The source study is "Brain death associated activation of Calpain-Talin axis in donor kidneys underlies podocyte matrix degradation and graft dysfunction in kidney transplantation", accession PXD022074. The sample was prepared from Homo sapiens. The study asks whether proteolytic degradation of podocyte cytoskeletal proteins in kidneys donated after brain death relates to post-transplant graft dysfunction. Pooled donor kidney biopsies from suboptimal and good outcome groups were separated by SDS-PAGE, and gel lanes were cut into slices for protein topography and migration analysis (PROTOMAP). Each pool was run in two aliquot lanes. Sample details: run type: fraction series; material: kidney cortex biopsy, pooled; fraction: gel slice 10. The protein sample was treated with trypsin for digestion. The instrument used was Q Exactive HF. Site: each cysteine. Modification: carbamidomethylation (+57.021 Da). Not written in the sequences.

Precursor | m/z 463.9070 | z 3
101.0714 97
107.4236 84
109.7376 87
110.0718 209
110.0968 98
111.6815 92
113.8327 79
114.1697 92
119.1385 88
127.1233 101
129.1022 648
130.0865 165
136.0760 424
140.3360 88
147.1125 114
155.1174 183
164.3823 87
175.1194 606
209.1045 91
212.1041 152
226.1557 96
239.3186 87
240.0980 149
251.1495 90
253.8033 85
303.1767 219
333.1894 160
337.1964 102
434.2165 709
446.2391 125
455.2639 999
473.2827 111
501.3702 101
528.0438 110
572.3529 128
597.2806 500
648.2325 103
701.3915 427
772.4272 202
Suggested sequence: KAHLTNQYMQR
P(correct): 99%
Alternative assignments: none found
Modifications: none
Theoretical neutral mass: 1388.6983 Da
Precursor error: +0.6 ppm
Matched intensity: 37%
Backbone bonds with an ion: 6 of 10
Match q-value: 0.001
Protein's organism: Homo sapiens
Neutral mass: 1388.699 Da
Residues the ladder does not order: K1-H3, L4-N6
Interpreted peaks:
101.0714 97 immonium Q
107.4236 84 ?
109.7376 87 ?
110.0718 209 immonium H
110.0968 98 ?
111.6815 92 ?
113.8327 79 ?
114.1697 92 ?
119.1385 88 ?
127.1233 101 ?
129.1022 648 ?
130.0865 165 ?
136.0760 424 immonium Y
140.3360 88 ?
147.1125 114 ?
155.1174 183 ?
164.3823 87 ?
175.1194 606 y_1
209.1045 91 ?
212.1041 152 ?
226.1557 96 ?
239.3186 87 ?
240.0980 149 ?
251.1495 90 ?
253.8033 85 ?
303.1767 219 y_2
333.1894 160 b_6(2+)
337.1964 102 b_3
434.2165 709 y_3
446.2391 125 ?
455.2639 999 ?
473.2827 111 ?
501.3702 101 ?
528.0438 110 ?
572.3529 128 ?
597.2806 500 y_4
648.2325 103 ?
701.3915 427 ?
772.4272 202 ?